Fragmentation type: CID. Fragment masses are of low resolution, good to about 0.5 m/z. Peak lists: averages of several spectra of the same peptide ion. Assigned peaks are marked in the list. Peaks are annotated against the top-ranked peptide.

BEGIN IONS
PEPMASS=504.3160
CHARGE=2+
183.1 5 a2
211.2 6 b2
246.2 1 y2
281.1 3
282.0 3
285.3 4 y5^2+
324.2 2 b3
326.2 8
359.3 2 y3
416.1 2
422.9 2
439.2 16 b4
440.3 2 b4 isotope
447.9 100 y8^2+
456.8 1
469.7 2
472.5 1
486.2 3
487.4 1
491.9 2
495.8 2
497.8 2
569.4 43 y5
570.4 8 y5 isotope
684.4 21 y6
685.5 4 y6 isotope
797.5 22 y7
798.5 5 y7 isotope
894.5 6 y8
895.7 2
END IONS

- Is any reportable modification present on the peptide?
  No, none.

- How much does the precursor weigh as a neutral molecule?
  From (m/z − 1.00728) × 2 we get 1006.617 Da.

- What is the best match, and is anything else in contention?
  #1 IPLDPLIAR (confidence 99%)

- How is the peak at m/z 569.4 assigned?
  At m/z 569.4 the ion is y5, which denotes the last 5 residues (PLIAR), charge 1+.

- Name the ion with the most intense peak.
  Assignment for m/z 447.9: y8^2+, i.e. the last 8 residues (PLDPLIAR), charge 2+.

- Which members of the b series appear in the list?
  b2, b3 and b4.

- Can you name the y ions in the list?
  y2, y3, y5, y6, y7 and y8.